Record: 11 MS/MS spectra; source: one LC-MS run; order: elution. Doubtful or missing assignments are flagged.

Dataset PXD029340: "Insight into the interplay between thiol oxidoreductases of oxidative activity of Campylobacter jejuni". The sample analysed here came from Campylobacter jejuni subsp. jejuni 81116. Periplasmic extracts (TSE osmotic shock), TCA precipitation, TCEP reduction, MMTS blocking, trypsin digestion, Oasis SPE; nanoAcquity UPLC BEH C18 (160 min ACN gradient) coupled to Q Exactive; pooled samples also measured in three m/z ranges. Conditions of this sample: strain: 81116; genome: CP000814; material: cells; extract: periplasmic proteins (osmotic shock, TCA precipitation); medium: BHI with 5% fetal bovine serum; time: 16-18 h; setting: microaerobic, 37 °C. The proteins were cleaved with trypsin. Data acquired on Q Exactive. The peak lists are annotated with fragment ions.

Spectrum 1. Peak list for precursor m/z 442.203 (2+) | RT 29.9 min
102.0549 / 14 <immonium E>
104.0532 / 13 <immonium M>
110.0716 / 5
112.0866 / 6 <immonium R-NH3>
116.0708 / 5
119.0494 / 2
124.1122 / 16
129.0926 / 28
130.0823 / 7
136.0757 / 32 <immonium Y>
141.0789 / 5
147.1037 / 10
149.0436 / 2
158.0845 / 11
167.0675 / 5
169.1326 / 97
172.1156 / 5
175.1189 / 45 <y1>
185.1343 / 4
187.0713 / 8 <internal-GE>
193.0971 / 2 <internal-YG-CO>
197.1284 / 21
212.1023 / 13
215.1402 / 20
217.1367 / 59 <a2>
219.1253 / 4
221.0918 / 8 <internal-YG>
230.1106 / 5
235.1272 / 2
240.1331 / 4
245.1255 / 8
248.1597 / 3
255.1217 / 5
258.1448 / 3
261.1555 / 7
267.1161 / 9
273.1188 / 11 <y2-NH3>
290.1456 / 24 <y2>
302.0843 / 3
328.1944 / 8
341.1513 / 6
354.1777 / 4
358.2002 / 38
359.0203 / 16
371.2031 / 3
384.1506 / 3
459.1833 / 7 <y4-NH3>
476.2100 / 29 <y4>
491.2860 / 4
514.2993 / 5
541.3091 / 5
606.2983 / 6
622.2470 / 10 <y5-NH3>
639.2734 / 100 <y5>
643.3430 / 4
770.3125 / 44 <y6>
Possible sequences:
* IMYGEDR [0.90]

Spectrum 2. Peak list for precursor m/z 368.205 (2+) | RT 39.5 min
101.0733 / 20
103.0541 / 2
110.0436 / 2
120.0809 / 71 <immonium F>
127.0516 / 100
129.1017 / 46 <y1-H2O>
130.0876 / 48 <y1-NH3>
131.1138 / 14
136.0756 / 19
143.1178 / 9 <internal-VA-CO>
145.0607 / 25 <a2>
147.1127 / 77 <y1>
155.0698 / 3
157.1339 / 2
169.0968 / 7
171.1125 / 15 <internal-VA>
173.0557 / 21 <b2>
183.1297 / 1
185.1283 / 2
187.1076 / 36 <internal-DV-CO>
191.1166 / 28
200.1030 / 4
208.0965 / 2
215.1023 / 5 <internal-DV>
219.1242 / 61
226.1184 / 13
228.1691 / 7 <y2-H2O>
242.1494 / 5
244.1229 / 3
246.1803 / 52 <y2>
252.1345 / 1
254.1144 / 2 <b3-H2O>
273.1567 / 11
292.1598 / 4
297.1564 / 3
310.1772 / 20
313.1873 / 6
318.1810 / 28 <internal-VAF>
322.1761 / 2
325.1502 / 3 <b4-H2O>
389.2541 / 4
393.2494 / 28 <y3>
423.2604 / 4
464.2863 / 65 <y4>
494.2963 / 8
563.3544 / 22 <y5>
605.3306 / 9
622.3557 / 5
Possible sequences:
* GDVAFVK [0.90]

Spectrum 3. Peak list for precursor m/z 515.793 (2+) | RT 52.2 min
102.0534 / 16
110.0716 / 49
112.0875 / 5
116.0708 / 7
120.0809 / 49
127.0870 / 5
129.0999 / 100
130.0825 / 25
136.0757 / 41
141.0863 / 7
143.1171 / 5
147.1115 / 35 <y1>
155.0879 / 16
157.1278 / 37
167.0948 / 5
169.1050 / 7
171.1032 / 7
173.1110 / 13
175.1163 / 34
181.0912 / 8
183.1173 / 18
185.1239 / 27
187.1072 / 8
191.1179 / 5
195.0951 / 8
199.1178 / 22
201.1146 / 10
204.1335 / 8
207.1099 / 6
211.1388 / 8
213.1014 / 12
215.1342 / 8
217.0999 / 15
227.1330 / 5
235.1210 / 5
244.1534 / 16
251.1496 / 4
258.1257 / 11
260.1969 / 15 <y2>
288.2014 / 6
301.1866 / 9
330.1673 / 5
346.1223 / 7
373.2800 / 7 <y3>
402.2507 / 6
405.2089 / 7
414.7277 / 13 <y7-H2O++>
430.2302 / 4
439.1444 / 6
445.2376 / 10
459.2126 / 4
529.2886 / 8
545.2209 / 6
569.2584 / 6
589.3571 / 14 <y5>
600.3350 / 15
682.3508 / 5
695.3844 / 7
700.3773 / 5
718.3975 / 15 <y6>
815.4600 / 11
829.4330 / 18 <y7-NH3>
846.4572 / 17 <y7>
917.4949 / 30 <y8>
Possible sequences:
* IAQESEILK [0.99]

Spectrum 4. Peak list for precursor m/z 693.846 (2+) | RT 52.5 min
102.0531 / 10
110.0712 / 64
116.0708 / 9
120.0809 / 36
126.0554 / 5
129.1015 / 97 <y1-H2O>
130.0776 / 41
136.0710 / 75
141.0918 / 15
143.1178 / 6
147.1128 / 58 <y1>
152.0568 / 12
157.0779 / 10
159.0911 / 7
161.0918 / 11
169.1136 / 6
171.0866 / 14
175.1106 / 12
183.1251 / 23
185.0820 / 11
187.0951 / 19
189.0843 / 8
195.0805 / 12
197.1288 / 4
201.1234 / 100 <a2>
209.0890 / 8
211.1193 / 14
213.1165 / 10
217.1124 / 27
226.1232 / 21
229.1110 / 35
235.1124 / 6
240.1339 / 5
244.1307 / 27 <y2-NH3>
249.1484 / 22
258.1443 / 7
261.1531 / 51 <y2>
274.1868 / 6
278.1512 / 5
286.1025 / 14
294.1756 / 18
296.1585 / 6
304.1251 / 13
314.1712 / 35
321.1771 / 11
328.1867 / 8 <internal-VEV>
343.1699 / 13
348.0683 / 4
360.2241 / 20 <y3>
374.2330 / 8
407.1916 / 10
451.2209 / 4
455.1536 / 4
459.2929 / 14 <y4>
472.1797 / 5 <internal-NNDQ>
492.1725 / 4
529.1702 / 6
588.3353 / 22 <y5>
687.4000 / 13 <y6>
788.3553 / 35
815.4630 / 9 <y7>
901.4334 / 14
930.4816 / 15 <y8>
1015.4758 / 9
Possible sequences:
* DLNNDQVEVVNK [0.99]

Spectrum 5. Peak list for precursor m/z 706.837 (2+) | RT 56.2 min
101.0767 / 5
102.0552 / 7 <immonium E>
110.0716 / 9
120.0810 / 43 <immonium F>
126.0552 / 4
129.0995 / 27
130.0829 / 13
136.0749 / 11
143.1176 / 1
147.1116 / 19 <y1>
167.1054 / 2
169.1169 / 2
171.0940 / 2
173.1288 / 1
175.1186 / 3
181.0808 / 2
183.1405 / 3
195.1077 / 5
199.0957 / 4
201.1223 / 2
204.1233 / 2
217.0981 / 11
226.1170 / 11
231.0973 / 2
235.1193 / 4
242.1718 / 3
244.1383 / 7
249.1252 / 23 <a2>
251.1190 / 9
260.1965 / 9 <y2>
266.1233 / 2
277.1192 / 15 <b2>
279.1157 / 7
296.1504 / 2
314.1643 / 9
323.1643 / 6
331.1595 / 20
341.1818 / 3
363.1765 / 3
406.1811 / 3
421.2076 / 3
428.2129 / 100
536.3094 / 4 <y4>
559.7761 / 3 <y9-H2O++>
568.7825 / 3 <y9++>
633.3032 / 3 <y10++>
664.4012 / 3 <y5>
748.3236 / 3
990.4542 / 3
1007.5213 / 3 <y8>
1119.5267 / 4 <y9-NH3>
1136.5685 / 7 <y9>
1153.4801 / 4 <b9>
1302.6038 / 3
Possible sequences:
* FEENNDKFEIK [0.95]

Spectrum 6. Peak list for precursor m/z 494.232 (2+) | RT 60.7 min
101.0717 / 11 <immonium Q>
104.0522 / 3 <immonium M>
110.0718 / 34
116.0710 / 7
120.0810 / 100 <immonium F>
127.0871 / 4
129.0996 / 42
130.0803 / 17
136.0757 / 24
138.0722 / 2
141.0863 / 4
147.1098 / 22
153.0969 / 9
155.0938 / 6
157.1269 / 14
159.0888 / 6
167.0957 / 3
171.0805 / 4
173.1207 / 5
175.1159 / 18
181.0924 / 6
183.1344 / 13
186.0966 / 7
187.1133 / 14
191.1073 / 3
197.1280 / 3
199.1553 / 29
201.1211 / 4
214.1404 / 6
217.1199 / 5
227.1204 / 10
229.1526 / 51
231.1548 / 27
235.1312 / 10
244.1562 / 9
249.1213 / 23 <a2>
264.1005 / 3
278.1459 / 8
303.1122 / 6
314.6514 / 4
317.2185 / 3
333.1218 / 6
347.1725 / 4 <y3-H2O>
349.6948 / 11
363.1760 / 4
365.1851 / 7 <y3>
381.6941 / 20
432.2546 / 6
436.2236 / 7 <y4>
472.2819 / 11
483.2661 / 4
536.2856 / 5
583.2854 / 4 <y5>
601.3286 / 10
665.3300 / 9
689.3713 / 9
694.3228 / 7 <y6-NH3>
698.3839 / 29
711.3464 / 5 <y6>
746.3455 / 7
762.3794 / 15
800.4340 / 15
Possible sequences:
* FEQFASMK [0.80]
* something unlisted [0.20]

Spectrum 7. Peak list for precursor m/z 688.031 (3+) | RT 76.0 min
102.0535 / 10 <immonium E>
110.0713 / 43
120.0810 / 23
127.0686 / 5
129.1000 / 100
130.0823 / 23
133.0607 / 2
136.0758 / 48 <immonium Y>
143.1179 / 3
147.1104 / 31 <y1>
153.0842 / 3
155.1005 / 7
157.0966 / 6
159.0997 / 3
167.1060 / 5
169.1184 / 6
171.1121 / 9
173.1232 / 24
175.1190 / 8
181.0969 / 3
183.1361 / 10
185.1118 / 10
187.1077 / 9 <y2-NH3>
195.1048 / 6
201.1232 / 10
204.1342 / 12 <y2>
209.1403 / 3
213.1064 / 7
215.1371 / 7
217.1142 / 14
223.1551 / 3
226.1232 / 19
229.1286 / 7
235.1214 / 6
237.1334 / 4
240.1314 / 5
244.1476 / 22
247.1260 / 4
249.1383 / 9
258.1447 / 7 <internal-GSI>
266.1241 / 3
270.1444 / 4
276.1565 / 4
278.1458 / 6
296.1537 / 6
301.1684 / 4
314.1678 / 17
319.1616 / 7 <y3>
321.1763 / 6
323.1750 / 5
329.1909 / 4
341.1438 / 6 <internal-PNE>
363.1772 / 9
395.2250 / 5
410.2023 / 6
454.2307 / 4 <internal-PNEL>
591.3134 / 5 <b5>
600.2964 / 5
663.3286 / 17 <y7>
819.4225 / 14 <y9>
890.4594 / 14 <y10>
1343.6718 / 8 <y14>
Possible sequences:
* KYDLAKPNELAGVSGSIDGK [0.90]

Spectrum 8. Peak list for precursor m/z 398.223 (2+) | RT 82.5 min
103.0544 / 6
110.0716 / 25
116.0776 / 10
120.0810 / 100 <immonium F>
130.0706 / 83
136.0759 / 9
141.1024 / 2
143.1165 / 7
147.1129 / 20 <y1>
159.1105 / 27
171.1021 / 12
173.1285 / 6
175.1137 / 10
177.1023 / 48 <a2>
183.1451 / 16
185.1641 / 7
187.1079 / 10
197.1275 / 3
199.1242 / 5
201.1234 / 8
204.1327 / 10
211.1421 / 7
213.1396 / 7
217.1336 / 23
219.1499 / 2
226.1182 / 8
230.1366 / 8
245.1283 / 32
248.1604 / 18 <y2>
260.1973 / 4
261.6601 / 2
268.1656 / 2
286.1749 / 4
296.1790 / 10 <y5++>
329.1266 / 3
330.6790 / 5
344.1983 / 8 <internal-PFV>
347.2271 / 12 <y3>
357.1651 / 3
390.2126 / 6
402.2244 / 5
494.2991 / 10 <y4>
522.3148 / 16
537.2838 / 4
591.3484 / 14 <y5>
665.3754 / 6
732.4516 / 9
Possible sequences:
* GFPFVTK [0.80]
* something unlisted [0.20]

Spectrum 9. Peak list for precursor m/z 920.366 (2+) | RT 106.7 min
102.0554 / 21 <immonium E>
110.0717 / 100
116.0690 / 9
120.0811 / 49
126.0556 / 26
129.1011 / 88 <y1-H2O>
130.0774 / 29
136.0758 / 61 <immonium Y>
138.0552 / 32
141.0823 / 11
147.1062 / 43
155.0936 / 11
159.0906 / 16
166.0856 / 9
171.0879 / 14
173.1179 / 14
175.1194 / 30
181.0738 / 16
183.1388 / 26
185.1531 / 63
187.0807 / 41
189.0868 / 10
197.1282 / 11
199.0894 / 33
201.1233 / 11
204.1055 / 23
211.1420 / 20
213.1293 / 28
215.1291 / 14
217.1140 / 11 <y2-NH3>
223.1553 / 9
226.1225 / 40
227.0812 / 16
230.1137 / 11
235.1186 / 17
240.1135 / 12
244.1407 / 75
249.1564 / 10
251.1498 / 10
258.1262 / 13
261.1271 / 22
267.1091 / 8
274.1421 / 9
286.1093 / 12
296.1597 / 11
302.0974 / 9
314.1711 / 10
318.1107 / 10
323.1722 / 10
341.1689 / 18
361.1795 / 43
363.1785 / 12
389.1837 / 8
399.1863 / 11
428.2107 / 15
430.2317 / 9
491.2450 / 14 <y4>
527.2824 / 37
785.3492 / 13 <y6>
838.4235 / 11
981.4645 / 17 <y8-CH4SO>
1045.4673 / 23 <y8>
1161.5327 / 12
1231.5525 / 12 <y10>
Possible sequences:
* ADGESC[+45.9877]SVLM[+15.9949]MYQESK [0.50]
* something unlisted [0.50]

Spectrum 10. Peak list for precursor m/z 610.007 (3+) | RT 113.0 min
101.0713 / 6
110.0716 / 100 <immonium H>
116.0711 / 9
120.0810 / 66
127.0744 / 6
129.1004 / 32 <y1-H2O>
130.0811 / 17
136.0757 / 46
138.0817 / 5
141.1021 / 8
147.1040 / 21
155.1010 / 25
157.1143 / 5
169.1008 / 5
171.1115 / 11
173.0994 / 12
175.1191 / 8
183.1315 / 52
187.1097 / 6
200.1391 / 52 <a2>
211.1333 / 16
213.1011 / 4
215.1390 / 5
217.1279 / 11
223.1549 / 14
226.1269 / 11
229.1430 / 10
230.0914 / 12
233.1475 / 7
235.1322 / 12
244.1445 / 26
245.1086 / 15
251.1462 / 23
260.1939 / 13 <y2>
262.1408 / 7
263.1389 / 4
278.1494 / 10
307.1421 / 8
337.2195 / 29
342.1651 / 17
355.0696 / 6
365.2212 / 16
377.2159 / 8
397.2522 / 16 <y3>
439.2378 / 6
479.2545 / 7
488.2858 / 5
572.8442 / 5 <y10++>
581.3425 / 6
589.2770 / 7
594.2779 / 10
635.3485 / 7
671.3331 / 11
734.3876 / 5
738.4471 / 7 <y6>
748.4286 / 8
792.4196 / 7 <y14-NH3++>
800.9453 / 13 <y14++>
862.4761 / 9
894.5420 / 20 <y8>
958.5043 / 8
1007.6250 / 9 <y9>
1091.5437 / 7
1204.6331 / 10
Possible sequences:
* NLDNLNHLGVDLIHIK [0.90]

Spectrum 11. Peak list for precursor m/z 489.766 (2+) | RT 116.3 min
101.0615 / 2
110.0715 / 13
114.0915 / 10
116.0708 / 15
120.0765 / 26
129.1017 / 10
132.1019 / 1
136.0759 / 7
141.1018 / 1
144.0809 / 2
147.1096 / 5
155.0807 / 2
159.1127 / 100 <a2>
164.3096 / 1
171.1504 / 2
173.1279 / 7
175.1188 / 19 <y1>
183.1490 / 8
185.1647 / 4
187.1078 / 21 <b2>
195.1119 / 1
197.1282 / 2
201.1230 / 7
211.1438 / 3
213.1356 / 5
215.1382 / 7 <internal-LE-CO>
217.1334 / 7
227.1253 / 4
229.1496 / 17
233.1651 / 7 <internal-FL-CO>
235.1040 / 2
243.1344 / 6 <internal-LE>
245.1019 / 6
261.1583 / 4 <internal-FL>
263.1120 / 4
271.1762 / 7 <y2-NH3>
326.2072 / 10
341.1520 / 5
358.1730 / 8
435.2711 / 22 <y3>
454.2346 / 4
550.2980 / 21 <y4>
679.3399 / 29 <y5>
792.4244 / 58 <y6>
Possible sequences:
* SVLEDFLR [0.90]